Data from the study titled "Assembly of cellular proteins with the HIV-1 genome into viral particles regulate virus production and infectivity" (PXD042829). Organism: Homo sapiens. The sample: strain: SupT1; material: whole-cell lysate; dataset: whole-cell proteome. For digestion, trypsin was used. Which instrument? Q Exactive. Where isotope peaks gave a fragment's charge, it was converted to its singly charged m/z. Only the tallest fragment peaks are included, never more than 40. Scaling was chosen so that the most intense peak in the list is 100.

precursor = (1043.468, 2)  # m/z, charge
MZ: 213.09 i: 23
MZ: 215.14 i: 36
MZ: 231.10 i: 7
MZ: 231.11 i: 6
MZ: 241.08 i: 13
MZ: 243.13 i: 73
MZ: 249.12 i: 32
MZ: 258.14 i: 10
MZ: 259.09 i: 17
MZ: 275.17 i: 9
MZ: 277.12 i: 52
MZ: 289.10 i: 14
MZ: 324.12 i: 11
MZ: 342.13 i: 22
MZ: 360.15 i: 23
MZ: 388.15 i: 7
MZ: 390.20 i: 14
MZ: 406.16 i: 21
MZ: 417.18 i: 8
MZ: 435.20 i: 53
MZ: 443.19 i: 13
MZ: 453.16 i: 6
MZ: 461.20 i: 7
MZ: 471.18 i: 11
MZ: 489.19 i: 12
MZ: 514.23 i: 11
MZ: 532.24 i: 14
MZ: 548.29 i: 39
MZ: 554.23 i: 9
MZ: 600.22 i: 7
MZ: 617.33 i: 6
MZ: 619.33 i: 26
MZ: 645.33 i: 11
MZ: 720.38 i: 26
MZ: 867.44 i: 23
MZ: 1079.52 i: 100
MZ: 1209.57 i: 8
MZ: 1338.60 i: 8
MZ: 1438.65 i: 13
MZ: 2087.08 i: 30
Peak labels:
  275.17 y2
  435.20 y3
  548.29 y4
  619.33 y5
  720.38 y6
  867.44 y7
  1079.52 y9
  1438.65 y12
  243.13 b2
  390.20 b3
  258.14 y2-17
  215.14 a2
  213.09 int(PD)
  231.10 int(ET)
  231.11 int(FT-18)
  249.12 int(FT)
  277.12 int(EF)
  289.10 int(C[+57.0215]Q)
  324.12 int(EPD-18)
  342.13 int(EPD)
  388.15 int(EFE-18)
  406.16 int(EFE)
  461.20 int(PDFT)
  532.24 int(PDFTA)
  645.33 int(PDFTAL)
Peptide: LEFEETEEPDFTALC[+57.0215]QK
Confidence: firm
Molecular formula: C91H136N20O34S | Bond coverage: 10 of 16 | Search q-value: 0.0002 | From protein: Retinoblastoma-associated protein (RB1, P06400) | Residues: 47-63 | Organism: Homo sapiens | Observed mass: 2084.921 Da | Stretches of unproven order: L1-E2, T6-E8, P9-D10, Q16-K17